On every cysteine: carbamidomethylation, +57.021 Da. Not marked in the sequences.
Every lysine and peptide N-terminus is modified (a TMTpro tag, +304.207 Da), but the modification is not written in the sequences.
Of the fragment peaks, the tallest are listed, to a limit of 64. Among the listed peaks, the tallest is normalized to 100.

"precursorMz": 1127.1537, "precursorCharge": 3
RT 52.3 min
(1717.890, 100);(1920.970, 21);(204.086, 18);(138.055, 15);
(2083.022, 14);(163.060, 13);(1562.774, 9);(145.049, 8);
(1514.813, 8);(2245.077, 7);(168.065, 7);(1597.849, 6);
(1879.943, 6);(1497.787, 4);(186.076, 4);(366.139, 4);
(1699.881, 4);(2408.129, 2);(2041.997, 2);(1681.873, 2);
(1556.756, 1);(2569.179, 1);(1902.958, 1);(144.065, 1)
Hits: unknown
Precursor neutral mass: 3378.439 Da

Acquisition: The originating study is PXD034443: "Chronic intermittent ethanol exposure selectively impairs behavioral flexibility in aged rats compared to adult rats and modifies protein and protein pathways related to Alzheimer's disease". Sampled organism(s): Rattus norvegicus. Sample details: material: hippocampus; time: young adult (8 weeks old at start); tmt mix: ethanol gavage and water gavage rats; fraction: 23. The sample was digested using trypsin. Tandem mass spectra were obtained on Q Exactive HF.